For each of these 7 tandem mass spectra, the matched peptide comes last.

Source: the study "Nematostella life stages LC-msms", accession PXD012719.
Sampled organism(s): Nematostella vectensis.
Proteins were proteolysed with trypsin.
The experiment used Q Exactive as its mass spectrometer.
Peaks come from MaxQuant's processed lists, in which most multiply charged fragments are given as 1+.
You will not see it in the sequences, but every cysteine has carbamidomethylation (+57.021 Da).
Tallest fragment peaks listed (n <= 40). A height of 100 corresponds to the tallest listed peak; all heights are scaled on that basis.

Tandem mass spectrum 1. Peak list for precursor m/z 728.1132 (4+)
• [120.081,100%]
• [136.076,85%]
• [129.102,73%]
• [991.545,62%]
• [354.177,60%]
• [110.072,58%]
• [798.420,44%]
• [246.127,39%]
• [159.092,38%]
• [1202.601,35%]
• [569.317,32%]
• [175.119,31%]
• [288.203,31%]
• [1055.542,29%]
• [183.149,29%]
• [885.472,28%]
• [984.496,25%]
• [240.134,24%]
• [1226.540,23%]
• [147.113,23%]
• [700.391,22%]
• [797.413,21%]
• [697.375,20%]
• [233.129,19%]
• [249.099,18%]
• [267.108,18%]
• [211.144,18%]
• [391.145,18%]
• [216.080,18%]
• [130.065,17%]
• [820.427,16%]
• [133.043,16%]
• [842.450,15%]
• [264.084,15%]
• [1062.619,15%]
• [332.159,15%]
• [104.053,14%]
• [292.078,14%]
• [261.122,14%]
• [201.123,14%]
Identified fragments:
imm. F	120.08
imm. H	110.07
y7	798.42
imm. W	159.09
y10	1202.60
y5	569.32
y1	175.12
y9	1055.54
int PI-CO	183.15
y8	984.50
b11	1226.54
y6	697.38
y6+++	233.13
b2-H2O	249.10
b2	267.11
int PI	211.14
y15++	842.45
int SI	201.12
Sequences that fit:
1. EHQKGNETSTNPIASIFAWTQGLSHR [0.90]
PTMs: none
Precursor mass error: +0.7 ppm
Bond coverage: 9 of 25
Order not fixed by the main ion series: E1-H2, Q3-N11, P12-I16, G22-H25

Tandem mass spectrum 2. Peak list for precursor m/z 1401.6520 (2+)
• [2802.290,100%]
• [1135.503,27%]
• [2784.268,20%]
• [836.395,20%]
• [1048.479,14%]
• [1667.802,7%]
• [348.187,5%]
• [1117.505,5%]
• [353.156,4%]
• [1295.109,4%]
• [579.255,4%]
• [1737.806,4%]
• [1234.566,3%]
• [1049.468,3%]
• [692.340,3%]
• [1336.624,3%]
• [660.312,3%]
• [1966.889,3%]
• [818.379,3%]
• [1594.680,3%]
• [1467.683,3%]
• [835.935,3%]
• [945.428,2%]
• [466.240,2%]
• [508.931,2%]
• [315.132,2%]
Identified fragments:
precursor	2802.29
y12	1135.50
y9	836.40
y11	1048.48
b15	1667.80
y4	348.19
y12-H2O	1117.51
b3	353.16
y6	579.26
b16-NH3	1737.81
y13	1234.57
y7	692.34
b6	660.31
b18	1966.89
b8	818.38
b13	1467.68
b4	466.24
Sequences that fit:
1. TNHIGHTGYLNCVTVSPDGSLCASGGK [0.90]
PTMs: only the fixed ones
Precursor mass error: +1.2 ppm
Bond coverage: 12 of 26
Order not fixed by the main ion series: T1-H3, G5-H6, T7-G8, Y9-V13, P17-D18, G19-S20, C22-A23, S24-K27

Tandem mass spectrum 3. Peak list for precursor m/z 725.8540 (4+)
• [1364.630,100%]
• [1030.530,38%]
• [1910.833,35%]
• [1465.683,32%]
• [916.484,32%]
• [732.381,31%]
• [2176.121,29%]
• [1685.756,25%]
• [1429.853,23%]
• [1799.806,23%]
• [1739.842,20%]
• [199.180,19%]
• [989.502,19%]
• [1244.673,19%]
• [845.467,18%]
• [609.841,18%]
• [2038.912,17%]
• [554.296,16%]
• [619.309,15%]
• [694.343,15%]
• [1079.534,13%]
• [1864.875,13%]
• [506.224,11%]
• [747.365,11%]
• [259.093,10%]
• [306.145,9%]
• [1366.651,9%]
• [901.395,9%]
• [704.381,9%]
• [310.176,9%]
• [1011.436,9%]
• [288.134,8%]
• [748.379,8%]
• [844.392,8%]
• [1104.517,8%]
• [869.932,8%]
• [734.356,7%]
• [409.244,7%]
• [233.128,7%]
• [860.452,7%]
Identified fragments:
y10	1364.63
y15-NH3	1910.83
y11	1465.68
b6	732.38
y13	1685.76
y14	1799.81
a2	199.18
y7	989.50
b7	845.47
y16-NH3	2038.91
y4	554.30
int KDDF	506.22
y2	310.18
y8	1104.52
Sequences that fit:
1. LIKDDFLQQNGYTPYDKFCPFYK [0.90]
PTMs: only the fixed ones
Precursor mass error: -0.8 ppm
Bond coverage: 10 of 22
Order not fixed by the main ion series: L1-F6, G11-Y12, P14-Y15, K17-C19, P20-F21, Y22-K23

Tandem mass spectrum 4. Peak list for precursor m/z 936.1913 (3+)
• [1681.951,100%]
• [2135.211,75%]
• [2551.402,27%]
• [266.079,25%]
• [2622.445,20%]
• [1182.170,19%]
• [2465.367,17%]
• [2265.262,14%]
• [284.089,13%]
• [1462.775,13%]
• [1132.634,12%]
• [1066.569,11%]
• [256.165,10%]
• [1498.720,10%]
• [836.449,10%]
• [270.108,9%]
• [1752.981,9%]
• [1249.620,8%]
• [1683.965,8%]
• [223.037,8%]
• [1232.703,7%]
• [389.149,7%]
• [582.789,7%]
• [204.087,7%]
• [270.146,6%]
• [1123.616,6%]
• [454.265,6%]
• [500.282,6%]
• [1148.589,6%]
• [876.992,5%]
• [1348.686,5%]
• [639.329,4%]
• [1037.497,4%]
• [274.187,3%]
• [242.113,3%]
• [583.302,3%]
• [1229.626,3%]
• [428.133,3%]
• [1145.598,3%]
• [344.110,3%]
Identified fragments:
y14	1681.95
y19	2135.21
y23	2551.40
y24	2622.45
y21++	1182.17
y20++	1132.63
b3	256.17
y15	1752.98
y22++	1232.70
int PTA	270.15
y20-H2O++	1123.62
int PTALA	454.27
y15++	876.99
Sequences that fit:
1. ALASTVEPTALAPPKELYEDVLLLPR [0.90]
PTMs: none
Precursor mass error: -0.3 ppm
Bond coverage: 8 of 25
Order not fixed by the main ion series: A1-L2, P8-L11, P13-R26

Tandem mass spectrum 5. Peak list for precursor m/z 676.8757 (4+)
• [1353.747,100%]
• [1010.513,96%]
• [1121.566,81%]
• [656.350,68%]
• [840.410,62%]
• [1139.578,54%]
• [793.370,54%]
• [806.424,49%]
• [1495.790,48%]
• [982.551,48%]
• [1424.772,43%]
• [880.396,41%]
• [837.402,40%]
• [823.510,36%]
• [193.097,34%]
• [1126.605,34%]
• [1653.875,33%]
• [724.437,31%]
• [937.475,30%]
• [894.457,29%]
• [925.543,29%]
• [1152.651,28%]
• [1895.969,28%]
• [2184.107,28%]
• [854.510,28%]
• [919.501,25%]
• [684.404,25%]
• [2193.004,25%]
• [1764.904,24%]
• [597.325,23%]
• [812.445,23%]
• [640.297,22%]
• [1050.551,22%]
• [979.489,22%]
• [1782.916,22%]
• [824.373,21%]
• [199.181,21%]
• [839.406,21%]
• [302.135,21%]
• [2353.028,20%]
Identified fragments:
y15	1495.79
y9	982.55
y14	1424.77
b9	823.51
y17	1653.88
b8	724.44
y11	1152.65
y18-H2O	1764.90
y7	812.45
y18	1782.92
Sequences that fit:
1. GLLKPGGTVVEGTAGNTGIGLAHICLAK [0.90]
PTMs: only the fixed ones
Precursor mass error: -0.2 ppm
Bond coverage: 9 of 27
Order not fixed by the main ion series: G1-T8, G12-T13, G15-T17, G18-I19, G20-L21, A22-K28

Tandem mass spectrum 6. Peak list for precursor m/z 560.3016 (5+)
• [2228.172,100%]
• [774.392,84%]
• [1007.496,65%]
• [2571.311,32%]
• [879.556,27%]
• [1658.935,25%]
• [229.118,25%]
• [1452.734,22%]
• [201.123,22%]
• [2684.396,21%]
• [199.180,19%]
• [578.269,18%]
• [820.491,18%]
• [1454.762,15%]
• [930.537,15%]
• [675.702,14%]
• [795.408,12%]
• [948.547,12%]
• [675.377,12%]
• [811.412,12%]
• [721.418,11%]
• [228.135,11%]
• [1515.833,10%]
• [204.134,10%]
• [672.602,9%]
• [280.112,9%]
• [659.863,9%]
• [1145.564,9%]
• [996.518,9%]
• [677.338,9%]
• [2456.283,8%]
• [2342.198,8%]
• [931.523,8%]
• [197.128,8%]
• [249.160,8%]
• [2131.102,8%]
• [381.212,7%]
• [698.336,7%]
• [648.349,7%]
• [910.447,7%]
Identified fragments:
y23	2228.17
y8	774.39
y26	2571.31
int LD	229.12
y16	1452.73
int SI	201.12
y27	2684.40
a2	199.18
y6	578.27
y17++	795.41
b20+++	675.38
int NI	228.14
y7	677.34
y25	2456.28
int PV	197.13
y22	2131.10
Sequences that fit:
1. ILDLDPSKVNIHGGAVSIGHPVGMSGAR [0.90]
PTMs: none
Precursor mass error: +0.4 ppm
Bond coverage: 10 of 27
Order not fixed by the main ion series: L4-D5, S7-I11, G13-H20, G23-R28

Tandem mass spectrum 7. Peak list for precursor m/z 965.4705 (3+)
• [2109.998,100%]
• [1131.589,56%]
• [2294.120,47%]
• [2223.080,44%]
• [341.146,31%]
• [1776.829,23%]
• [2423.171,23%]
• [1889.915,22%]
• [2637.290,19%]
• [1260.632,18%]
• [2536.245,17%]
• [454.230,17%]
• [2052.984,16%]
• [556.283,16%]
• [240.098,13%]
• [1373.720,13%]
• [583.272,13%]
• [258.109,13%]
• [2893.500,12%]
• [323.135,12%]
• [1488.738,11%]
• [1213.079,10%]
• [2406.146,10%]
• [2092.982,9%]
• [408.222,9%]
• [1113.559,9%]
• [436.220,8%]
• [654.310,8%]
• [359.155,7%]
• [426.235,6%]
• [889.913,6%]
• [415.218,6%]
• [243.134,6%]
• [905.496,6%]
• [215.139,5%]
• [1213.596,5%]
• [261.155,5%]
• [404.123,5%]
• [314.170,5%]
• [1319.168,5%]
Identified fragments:
y18	2110.00
y10	1131.59
y20	2294.12
y19	2223.08
b3-H2O	341.15
y15	1776.83
y21	2423.17
y16	1889.92
y23	2637.29
y11	1260.63
y22	2536.25
b4-H2O	454.23
y17	2052.98
y5	556.28
b2-H2O	240.10
y12	1373.72
b5-H2O	583.27
b2	258.11
y13	1488.74
y21-NH3	2406.15
y18-NH3	2092.98
b6-H2O	654.31
b3	359.16
int TLEA	415.22
int LE	243.13
y8	905.50
int TL	215.14
y2	261.16
int CQD	404.12
int LEA	314.17
Sequences that fit:
1. EQTLEAIGYICQDIEPEHLVSHANK [0.99]
PTMs: only the fixed ones
Precursor mass error: -0.7 ppm
Bond coverage: 16 of 24
Order not fixed by the main ion series: E1-Q2, C11-Q12, P16-E17, H18-V20, S21-A23, N24-K25